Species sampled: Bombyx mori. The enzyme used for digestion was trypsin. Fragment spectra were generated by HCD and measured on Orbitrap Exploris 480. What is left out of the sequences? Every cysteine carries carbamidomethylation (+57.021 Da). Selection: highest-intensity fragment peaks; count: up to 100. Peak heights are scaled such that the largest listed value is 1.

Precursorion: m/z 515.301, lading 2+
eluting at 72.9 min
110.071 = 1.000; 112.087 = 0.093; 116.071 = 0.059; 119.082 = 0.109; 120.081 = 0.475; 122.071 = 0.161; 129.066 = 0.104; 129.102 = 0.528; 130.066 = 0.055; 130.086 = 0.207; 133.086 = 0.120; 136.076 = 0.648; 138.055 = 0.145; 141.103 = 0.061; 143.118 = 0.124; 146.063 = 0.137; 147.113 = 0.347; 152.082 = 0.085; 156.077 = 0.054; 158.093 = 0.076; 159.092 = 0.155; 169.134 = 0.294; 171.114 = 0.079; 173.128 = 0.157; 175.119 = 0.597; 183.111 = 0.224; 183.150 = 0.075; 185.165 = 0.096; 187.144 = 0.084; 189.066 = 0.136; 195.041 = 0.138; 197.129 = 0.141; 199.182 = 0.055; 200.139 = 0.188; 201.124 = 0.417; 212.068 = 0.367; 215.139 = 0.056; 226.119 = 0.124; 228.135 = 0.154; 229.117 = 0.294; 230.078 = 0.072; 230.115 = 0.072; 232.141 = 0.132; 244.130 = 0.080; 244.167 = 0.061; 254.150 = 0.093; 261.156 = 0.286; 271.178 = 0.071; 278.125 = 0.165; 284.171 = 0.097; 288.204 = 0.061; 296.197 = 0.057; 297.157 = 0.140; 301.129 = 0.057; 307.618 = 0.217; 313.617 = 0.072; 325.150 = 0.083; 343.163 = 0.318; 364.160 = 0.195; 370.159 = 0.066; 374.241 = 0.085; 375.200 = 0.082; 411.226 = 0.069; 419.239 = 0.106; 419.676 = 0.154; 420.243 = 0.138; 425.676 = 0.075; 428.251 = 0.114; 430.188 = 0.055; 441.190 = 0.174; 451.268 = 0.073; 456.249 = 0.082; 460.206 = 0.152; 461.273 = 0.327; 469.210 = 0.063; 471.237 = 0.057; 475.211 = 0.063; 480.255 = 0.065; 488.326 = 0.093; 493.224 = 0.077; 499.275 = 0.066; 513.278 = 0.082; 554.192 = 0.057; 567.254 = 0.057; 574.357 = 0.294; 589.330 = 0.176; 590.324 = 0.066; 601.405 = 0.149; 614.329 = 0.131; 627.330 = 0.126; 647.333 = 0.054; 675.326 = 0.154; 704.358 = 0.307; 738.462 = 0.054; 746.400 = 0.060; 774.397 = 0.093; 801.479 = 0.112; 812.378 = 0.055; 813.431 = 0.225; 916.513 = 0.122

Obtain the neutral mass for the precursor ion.
With 1.00728 as the proton mass, (m/z − 1.00728) × 2 = 1028.587 Da.

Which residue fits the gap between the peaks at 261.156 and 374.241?
Spacing 113.085 -> leucine or isoleucine (L/I), residue mass 113.084.

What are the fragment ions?
147.113  y1
261.156  y2
374.241  y3
461.273  y4
574.357  y5
801.479  y7
916.513  y8
229.117  b2
343.163  b3
456.249  b4
129.102  y1-H2O
130.086  y1-NH3
244.130  y2-NH3
325.150  b3-H2O
201.124  a2
428.251  a4

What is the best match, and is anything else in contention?
LDNIISLNK
Conf.: firm, 99%

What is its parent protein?
BmP109 (692367, O15997), residues 149 to 157; it is shared, with other genes numbering 1.